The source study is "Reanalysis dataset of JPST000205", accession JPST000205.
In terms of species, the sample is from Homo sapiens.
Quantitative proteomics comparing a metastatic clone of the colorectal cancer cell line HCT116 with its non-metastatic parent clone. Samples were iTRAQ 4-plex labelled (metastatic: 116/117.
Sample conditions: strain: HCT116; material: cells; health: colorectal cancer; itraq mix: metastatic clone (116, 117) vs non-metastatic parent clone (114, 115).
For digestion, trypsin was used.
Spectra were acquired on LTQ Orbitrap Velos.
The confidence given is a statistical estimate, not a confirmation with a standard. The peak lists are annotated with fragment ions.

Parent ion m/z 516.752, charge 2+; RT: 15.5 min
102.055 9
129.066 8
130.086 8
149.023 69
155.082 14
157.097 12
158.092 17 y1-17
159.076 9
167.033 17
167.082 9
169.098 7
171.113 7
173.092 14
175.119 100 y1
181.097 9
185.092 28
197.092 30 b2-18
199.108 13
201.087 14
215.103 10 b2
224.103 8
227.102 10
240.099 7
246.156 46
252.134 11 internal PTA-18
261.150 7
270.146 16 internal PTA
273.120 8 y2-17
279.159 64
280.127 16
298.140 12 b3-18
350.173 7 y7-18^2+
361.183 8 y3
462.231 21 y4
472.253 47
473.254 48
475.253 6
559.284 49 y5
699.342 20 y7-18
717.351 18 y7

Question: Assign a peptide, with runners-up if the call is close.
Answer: (+42.01)-ATTGTPTADR (confident)

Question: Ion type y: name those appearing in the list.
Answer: y1, y3, y4, y5 and y7.